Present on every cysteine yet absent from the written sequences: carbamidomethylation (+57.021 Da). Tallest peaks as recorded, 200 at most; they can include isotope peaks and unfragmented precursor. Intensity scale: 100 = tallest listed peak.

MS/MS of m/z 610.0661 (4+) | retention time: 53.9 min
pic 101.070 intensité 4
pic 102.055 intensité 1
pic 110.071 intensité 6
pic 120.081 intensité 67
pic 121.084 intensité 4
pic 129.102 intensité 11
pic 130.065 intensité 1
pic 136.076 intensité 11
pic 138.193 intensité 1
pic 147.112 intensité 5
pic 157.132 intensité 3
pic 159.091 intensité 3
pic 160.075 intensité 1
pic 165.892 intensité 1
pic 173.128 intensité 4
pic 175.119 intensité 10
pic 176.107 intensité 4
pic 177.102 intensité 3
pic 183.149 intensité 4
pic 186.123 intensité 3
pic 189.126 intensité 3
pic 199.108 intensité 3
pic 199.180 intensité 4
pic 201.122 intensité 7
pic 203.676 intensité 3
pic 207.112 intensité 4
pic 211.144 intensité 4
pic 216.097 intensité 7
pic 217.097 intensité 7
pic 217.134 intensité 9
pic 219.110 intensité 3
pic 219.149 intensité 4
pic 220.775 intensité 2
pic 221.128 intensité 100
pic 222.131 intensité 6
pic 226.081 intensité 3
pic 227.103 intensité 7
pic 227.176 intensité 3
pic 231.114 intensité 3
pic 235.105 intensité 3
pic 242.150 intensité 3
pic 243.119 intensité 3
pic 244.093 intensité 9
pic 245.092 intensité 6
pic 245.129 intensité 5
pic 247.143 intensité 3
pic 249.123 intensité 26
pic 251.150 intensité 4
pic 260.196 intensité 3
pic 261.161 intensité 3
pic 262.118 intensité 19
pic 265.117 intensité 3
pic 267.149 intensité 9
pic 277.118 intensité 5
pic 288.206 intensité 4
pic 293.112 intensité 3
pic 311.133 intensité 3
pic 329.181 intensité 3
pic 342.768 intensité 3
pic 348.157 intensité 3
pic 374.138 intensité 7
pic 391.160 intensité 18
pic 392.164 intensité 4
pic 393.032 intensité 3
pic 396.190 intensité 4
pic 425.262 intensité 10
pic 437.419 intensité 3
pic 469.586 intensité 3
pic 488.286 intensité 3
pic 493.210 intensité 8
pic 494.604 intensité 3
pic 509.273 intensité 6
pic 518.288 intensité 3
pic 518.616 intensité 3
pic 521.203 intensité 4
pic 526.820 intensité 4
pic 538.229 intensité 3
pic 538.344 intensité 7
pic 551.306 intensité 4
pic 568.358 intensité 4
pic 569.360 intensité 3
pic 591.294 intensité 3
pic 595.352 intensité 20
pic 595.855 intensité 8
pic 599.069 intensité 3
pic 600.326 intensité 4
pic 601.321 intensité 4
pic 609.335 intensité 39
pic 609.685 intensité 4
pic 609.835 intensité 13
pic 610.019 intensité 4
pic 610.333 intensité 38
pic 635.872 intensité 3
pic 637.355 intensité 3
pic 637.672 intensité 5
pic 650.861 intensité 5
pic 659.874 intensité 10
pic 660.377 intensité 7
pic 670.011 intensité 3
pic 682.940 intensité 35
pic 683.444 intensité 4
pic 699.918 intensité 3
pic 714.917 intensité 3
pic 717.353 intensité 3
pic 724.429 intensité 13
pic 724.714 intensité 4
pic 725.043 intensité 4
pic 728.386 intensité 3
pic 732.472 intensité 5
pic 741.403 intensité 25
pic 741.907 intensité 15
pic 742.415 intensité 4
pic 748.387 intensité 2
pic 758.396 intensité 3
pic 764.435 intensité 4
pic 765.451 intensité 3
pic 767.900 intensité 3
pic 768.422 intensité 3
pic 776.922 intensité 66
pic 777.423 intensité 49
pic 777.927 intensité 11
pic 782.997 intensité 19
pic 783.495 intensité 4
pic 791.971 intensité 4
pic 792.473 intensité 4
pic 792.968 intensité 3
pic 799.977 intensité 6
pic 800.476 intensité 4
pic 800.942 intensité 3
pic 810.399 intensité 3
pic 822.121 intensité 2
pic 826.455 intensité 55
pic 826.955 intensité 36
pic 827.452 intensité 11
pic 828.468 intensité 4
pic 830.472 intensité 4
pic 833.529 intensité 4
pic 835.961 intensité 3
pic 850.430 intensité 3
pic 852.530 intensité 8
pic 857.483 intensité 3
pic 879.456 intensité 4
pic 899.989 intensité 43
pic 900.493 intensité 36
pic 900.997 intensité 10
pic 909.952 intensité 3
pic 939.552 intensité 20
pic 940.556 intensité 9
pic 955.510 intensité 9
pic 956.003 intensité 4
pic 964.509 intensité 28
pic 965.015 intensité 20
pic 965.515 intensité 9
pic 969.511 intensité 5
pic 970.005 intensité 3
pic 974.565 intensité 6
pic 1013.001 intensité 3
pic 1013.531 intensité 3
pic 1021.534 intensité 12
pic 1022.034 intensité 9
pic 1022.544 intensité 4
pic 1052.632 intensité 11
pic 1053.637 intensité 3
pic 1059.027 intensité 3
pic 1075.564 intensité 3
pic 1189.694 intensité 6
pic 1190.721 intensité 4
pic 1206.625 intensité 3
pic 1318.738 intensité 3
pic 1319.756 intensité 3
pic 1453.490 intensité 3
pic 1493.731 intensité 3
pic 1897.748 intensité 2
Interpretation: TFFNEFVAYEHLSKWIHLR
Certainty: confident
Also possible: -
Molecular formula: C118H165N29O28
Monoisotopic mass: 2436.2379 Da
Explained intensity: 66%
Residues the ladder does not order: T1-F2
Annotation: 175.119 [y1]; 288.206 [y2]; 425.262 [y3]; 538.344 [y4]; 724.429 [y5]; 852.530 [y6]; 939.552 [y7]; 1052.632 [y8]; 526.820 [y8^2+]; 1189.694 [y9]; 595.352 [y9^2+]; 1318.738 [y10]; 659.874 [y10^2+]; 741.403 [y11^2+]; 494.604 [y11^3+]; 776.922 [y12^2+]; 518.288 [y12^3+]; 826.455 [y13^2+]; 551.306 [y13^3+]; 899.989 [y14^2+]; 600.326 [y14^3+]; 964.509 [y15^2+]; 1021.534 [y16^2+]; 249.123 [b2]; 396.190 [b3]; 717.353 [b17^3+]; 261.161 [y4-NH3^2+]; 650.861 [y10-H2O^2+]; 955.510 [y15-H2O^2+]; 231.114 [b2-H2O]; 493.210 [b4-NH3]; 221.128 [a2]; 173.128 [int LS-CO]; 201.122 [int LS]; 207.112 [int AY-CO]; 216.097 [int NE-CO]; 219.149 [int FV-CO]; 226.081 [int NE-H2O]; 235.105 [int AY]; 244.093 [int NE]; 247.143 [int FV]; 251.150 [int HL]; 262.118 [int FN]; 265.117 [int YE-CO]; 277.118 [int EF]; 293.112 [int YE]; 391.160 [int FNE]; 538.229 [int FFNE]; 102.055 [imm. E]; 110.071 [imm. H]; 120.081 [imm. F]; 136.076 [imm. Y]; 159.091 [imm. W]; 121.084 [imm. F iso1]; 222.131 [a2 iso1]; 392.164 [int FNE iso1]; 595.855 [y9^2+ iso1]; 660.377 [y10^2+ iso1]; 741.907 [y11^2+ iso1]; 742.415 [y11^2+ iso2]; 777.423 [y12^2+ iso1]; 777.927 [y12^2+ iso2]; 826.955 [y13^2+ iso1]; 827.452 [y13^2+ iso2]; 900.493 [y14^2+ iso1]; 900.997 [y14^2+ iso2]; 940.556 [y7 iso1]; 965.015 [y15^2+ iso1]; 965.515 [y15^2+ iso2]; 1022.034 [y16^2+ iso1]; 1022.544 [y16^2+ iso2]; 1053.637 [y8 iso1]

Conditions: Sample details: run type: standard. Fragmented by HCD. Material: synthetic peptides.